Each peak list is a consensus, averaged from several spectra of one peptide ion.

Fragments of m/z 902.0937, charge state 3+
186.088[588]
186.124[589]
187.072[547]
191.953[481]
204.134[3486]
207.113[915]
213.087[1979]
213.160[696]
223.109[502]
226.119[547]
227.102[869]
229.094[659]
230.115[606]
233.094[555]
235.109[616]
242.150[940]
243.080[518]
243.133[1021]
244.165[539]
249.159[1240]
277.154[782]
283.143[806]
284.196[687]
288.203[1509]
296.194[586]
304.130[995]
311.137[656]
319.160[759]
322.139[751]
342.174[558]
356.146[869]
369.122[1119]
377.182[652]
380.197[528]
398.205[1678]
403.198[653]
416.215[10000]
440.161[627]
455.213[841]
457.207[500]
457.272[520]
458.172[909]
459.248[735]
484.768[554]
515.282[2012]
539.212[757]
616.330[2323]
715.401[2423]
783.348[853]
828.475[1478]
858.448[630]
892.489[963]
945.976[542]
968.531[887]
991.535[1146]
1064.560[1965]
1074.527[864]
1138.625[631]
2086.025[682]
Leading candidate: AYSYVN(+0.98)SPDNPDLEFYLVTVPDGK
Match probability: 0.55
Other possibilities: AYSYVNSPDN(+0.98)PDLEFYLVTVPDGK (0.35)
The peaks do not settle the modification site.
Species: Escherichia coli
Peak identities, assuming the first:
m/z 186.124: y(2)-H2O
m/z 204.134: y(2)
m/z 207.113: a(2)
m/z 213.087: int PD
m/z 213.160: int LV
m/z 235.109: b(2)
m/z 243.133: int LE
m/z 249.159: int YL-CO
m/z 277.154: int YL
m/z 283.143: int FY-CO
m/z 304.130: b(3)-H2O
m/z 311.137: int FY
m/z 319.160: y(3)
m/z 322.139: b(3)
m/z 398.205: y(4)-H2O
m/z 416.215: y(4)
m/z 455.213: int PDLE
m/z 515.282: y(5)
m/z 539.212: int PDNPD
m/z 616.330: y(6)
m/z 715.401: y(7)
m/z 828.475: y(8)
m/z 991.535: y(9)
m/z 1138.625: y(10)

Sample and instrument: Biological source: Escherichia coli. Spectra were acquired by HCD fragmentation.